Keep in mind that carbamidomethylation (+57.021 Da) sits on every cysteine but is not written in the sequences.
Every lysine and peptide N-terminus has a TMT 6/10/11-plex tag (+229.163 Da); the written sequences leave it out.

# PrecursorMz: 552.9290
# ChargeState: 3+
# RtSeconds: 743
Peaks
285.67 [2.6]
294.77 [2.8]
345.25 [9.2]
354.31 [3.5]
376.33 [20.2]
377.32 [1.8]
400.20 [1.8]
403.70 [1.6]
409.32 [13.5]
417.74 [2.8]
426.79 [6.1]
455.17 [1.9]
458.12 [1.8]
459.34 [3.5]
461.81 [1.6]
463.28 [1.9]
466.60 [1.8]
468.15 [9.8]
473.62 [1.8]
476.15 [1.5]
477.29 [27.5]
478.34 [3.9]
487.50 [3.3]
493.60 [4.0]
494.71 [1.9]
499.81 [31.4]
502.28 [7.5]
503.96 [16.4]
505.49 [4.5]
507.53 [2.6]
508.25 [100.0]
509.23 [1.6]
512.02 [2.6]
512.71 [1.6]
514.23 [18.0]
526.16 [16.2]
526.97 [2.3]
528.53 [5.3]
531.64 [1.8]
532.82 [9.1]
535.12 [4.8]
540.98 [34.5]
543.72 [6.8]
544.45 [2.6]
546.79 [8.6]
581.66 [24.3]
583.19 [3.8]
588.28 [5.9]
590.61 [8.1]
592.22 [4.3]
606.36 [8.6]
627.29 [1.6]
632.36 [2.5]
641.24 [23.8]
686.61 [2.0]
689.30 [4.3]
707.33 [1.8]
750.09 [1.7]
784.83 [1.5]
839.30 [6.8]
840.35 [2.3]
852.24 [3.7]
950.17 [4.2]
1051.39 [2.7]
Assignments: y1 = 376.33 | y2 = 477.29 | y3 = 606.36 | y4^2 = 354.31 | b2 = 512.02 | b7 = 1051.39 | b7^2 = 526.16 | b8^2 = 590.61 | b9^2 = 641.24 | y2-H2O = 459.34 | y3-H2O = 588.28 | b8-H2O^2 = 581.66 | b9-H3PO4^2 = 592.22 | b9-H2O^2 = 632.36 | b1 or b5-H3PO4^2 = 345.25 | y1 isotope = 377.32 | y2 isotope = 478.34
Leading candidate: DS(ph)STSYTETK (30%); alternatively DSS(ph)TSYTETK (25%); alternatively DSSTS(ph)YTETK (25%); alternatively DSST(ph)SYTETK (20%)
Positional isomers that this scan does not fully resolve.
Protein: Apoptotic chromatin condensation inducer in the nucleus (ACIN1, Q9UKV3)
Location: 663-672
Protein's organism: Homo sapiens
Neutral mass: 1655.765 Da

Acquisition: Source species: Homo sapiens. Sample details: strain: HEK293T; material: cells; extract: phosphopeptide enrichment (Fe-NTA); fraction: 2. Proteolytic enzyme: trypsin. Mass spectrometer Orbitrap Fusion Lumos, fragmentation CID. Expect fragment mass errors of up to 0.5 m/z.